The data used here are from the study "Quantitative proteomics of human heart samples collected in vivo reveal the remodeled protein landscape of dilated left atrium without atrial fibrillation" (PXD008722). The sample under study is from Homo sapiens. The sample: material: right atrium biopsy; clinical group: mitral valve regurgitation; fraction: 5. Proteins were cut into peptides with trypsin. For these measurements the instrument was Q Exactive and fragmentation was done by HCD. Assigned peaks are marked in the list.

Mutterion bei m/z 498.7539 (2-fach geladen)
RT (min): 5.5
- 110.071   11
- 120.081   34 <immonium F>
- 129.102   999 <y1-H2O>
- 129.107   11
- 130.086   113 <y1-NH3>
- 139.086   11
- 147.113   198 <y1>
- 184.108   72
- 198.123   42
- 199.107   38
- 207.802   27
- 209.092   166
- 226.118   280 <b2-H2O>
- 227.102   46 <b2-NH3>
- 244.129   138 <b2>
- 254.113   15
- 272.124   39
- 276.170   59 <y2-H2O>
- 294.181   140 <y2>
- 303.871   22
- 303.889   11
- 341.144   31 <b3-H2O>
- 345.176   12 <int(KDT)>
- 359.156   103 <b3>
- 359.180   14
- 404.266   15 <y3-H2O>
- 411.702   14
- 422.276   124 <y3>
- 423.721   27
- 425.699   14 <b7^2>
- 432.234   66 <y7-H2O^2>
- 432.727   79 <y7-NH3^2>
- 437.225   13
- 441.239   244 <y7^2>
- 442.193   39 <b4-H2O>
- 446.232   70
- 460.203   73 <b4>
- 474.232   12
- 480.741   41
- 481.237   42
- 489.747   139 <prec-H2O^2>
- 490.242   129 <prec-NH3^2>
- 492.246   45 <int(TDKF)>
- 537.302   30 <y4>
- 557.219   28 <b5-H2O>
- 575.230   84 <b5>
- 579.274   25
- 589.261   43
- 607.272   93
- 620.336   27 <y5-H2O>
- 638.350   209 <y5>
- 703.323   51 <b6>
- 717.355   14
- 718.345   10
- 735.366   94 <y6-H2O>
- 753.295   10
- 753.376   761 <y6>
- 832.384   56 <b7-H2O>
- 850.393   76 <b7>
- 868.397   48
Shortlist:
1) DKDTDKFK: 0.99
Modifications: none; Elemental formula: C43H69N11O16; Calculated mass: 995.4924 Da; Matched intensity: 83%; Backbone bonds with an ion: 7 of 7; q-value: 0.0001; Measured neutral mass: 995.493 Da